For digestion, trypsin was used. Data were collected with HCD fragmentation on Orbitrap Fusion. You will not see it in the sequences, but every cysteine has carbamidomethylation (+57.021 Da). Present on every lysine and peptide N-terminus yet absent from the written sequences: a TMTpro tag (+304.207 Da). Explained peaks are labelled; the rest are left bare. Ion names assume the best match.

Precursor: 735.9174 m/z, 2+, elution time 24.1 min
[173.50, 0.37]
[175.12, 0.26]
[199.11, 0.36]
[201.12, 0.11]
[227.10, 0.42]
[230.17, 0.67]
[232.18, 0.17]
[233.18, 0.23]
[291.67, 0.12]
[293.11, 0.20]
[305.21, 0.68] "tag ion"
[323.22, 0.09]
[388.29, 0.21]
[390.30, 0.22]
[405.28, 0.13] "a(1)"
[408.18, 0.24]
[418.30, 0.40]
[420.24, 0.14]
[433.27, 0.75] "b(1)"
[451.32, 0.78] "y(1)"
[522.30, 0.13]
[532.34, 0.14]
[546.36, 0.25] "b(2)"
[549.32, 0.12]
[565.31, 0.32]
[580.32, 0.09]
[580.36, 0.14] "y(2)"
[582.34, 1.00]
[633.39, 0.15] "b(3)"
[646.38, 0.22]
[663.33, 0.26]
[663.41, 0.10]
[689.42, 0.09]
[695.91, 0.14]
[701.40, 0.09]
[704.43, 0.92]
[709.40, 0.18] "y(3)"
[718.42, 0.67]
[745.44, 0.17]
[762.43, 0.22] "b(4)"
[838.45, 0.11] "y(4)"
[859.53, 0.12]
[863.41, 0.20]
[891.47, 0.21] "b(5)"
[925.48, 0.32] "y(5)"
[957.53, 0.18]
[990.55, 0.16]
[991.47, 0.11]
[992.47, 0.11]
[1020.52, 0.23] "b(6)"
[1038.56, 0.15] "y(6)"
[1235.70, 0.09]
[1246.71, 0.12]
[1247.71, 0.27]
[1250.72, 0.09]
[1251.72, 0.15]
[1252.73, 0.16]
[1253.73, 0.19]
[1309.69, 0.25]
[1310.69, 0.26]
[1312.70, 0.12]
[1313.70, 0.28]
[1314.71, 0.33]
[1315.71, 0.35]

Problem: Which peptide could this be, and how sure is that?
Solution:
#1 QLSEEEK [high]

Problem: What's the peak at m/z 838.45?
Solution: The peak at m/z 838.45 comes from y(4), that is, the last 4 residues (EEEK), charge 1+.

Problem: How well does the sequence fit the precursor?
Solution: Error -1.4 ppm vs. calculated m/z 735.9184.

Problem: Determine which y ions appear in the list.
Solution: y1, y2, y3, y4, y5 and y6.